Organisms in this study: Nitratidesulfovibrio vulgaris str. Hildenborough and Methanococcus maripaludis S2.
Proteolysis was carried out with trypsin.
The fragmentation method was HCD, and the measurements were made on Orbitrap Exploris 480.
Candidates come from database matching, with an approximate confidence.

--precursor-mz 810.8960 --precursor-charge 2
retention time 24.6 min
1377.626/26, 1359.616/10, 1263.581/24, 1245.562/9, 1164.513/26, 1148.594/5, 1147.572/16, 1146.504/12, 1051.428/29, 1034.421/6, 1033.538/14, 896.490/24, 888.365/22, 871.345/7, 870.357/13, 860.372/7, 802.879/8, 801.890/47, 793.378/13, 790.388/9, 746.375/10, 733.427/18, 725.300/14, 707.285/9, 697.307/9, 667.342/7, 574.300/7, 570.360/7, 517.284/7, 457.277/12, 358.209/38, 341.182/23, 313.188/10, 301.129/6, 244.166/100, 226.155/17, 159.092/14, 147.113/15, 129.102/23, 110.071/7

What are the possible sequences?
EGTWNHYYIVNPK [0.99]

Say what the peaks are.
110.071 is imm H, 129.102 is y1-H2O, 147.113 is y1, 159.092 is imm W, 226.155 is y2-H2O, 244.166 is y2, 301.129 is internal WN, 341.182 is y3-NH3, 358.209 is y3, 457.277 is y4, 570.360 is y5, 574.300 is y9^2, 667.342 is y10^2, 697.307 is a6, 707.285 is b6-H2O, 725.300 is b6, 733.427 is y6, 746.375 is y12^2, 801.890 is parent-H2O^2, 860.372 is a7, 870.357 is b7-H2O, 871.345 is b7-NH3, 888.365 is b7, 896.490 is y7, 1051.428 is b8, 1146.504 is b9-H2O, 1164.513 is b9, 1245.562 is b10-H2O, 1263.581 is b10, 1359.616 is b11-H2O, 1377.626 is b11

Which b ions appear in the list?
b6, b7, b8, b9, b10 and b11.

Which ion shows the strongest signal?
That's y2 at m/z 244.166, in other words the last 2 residues (PK), charge 1+.

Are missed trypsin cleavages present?
It has none.

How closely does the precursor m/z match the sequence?
The expected m/z is 810.8939, making the error +2.6 ppm.